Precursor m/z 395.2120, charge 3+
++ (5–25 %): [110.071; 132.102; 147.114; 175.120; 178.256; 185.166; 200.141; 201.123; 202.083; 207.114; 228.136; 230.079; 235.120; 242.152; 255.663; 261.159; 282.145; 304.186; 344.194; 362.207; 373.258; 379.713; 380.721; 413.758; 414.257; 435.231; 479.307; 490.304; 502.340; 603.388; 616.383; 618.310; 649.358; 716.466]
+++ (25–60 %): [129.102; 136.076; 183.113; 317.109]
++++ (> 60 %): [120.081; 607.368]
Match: FSNDIPHVVR
Probability correct: 90%
Also possible: n/a
Modified residues: none
Calculated monoisotopic mass: 1182.6146 Da
Error: -0.3 ppm
Matched intensity: 41%
Backbone bonds with an ion: 4 of 9
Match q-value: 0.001
Protein match: WD repeat-containing protein 36 (WDR36, Q8NI36)
Position in protein: 23-32
Measured neutral mass: 1182.614 Da
Residues the ladder does not order: F1-I5
Matched peaks: 110.07 [imm H]; 120.08 [imm F]; 175.12 [y1]; 207.11 [a2]; 255.66 [y4 2+]; 304.19 [y5 2+]; 317.11 [internal-SND]; 373.26 [y3]; 607.37 [y5]

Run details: Sample: Homo sapiens. Recorded for this sample: clinical group: acute myeloid leukemia; extract: HLA-bound peptides (immunoprecipitation). There was no protease digestion in this experiment. The experiment used HCD for fragmentation.